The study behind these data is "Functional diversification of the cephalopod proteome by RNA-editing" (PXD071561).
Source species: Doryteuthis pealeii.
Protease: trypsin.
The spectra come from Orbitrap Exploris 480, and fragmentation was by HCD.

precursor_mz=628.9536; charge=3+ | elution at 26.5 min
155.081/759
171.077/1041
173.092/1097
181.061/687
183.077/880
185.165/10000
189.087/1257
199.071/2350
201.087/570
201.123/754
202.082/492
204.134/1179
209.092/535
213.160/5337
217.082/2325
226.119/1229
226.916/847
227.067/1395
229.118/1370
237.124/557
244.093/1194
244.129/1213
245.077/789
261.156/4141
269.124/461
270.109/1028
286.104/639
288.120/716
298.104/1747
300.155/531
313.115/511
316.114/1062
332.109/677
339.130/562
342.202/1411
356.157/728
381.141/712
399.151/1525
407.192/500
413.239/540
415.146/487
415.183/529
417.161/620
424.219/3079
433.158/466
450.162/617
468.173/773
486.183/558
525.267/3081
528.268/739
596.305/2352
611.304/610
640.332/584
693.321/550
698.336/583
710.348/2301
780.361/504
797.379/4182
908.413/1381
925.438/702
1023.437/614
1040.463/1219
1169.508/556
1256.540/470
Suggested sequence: IVEADTSEDQSNATYNK
Estimated confidence: very strong, 99%
Calculated monoisotopic mass: 1883.8385 Da; Bond coverage: 14 of 16; Protein: Sodium/potassium-transporting ATPase subunit alpha (A4LAB2); Protein positions: 402-418; Precursor neutral mass: 1883.839 Da; Order taken from the database: I1-V2, N16-K17
Labelled peaks:
261.156  y2
424.219  y3
525.267  y4
596.305  y5
710.348  y6
797.379  y7
925.438  y8
1040.463  y9
1169.508  y10
1256.540  y11
213.160  b2
342.202  b3
413.239  b4
528.268  b5
244.129  y2-NH3
407.192  y3-NH3
693.321  y6-NH3
908.413  y8-NH3
1023.437  y9-NH3
611.304  b6-H2O
698.336  b7-H2O
185.165  a2
155.081  AT-H2O internal
171.077  TS-H2O internal
173.092  AT internal
183.077  EA-H2O internal
189.087  TS internal
199.071  DT-H2O internal
201.087  EA internal
201.123  VE-CO internal
202.082  SN internal
217.082  DT internal
227.067  ED-H2O internal
229.118  VE internal
244.093  DQ internal
245.077  ED internal
270.109  ADT-H2O internal
288.120  ADT internal
298.104  EAD-H2O internal
300.155  VEA internal
316.114  EAD internal
332.109  SED internal
415.183  VEAD internal
417.161  EADT internal
433.158  DTSE internal